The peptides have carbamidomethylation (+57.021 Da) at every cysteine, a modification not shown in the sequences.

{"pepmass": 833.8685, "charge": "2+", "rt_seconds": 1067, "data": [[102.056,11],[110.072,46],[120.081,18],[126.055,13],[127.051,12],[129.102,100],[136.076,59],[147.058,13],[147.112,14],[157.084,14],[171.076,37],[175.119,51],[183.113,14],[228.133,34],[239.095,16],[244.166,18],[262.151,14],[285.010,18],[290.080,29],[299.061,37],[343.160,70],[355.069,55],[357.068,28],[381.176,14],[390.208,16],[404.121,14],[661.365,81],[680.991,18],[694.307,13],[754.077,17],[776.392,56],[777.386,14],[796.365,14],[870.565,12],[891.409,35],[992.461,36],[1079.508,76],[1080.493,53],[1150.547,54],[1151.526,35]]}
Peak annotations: 175.119 [y(1) +R]; 262.151 [y(2) +S]; 390.208 [y(3) +Q]; 661.365 [y(6) +GTL]; 776.392 [y(7) +D]; 891.409 [y(8) +D]; 992.461 [y(9) +T]; 1079.508 [y(10) +S]; 1150.547 [y(11) +A]; 129.102 [a(1)]
Call: (carb)-LNDMASTDDGTLQSR
How sure: high
Mods: carbamylation on the N-terminus | Error: -2.4 ppm | Share of listed intensity explained: 41% | Protein match: Ran-binding protein 3 (RANBP3, Q9H6Z4) | Species: Homo sapiens

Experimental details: The biological source of the sample is Homo sapiens. Cytoplasmic protein fraction of PBMCs, tryptic digest, shotgun LC-MS/MS on a Q Exactive. Proteins were proteolysed with trypsin. The method of fragmentation was HCD.